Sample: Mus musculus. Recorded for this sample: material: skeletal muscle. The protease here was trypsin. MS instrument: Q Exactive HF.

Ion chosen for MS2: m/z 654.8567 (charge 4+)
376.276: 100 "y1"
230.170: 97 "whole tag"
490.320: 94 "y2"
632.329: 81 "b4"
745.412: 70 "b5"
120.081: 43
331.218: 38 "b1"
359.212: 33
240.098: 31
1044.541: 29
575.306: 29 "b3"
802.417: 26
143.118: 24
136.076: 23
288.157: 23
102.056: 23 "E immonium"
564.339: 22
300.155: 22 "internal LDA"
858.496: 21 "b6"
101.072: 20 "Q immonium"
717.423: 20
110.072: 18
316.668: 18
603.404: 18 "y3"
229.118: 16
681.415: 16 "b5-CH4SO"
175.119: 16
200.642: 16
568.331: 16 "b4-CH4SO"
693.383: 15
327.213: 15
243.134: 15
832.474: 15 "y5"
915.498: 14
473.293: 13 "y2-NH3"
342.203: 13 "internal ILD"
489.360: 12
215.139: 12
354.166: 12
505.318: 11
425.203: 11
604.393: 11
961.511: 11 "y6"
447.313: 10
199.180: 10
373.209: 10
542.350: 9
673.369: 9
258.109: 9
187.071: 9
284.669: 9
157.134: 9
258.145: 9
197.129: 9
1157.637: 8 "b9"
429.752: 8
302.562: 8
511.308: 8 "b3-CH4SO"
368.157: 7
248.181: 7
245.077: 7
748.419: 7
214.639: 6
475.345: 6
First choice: [TMT6plex]-TPM[Oxidation]GIILDALEQQEDNINK[TMT6plex] - very strong
PTMs: a TMT 6/10/11-plex tag on the N-terminus, oxidation on M3 and a TMT 6/10/11-plex tag on K19
Monoisotopic mass: 2615.3882 Da
Share of listed intensity explained: 52%
Backbone bonds with an ion: 11 of 18
Stretches of unproven order: P2-M3, L7-A9, L10-Q13, D15-N16
Looks chimeric with: [TMT6plex]-TLNDELEIIEGMK[TMT6plex]/3 at m/z 655.04, with y3 564.339, b4 673.369, y4 693.383, b5 802.417, b6 915.498, b7 1044.541